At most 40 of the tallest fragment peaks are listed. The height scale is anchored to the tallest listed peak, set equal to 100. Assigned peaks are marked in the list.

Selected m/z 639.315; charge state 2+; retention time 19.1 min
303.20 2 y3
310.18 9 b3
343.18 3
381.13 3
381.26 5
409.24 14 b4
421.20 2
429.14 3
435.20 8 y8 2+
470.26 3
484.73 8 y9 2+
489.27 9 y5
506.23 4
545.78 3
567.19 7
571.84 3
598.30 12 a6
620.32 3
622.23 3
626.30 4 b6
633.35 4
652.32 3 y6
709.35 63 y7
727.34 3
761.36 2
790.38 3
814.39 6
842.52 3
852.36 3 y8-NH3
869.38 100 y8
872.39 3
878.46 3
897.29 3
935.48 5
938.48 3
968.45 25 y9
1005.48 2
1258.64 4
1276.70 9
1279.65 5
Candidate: (-17.03)-QVVVC(+57.02)GYGEVGK (prob. 0.99)
Mods: cyclisation to pyroglutamate on the N-terminus and carbamidomethylation on C5 | Chemical formula: C56H88N14O18S | Calculated monoisotopic mass: 1276.6122 Da | Explained intensity: 72% | Cleavages seen: 6 of 11 | Observed mass: 1276.615 Da

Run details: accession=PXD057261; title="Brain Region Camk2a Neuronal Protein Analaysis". Species of origin: Mus musculus. Experimental condition: extract: BONCAT-labelled protein enrichment (DBCO beads). The sample was digested using trypsin. The experiment used timsTOF Pro as its mass spectrometer.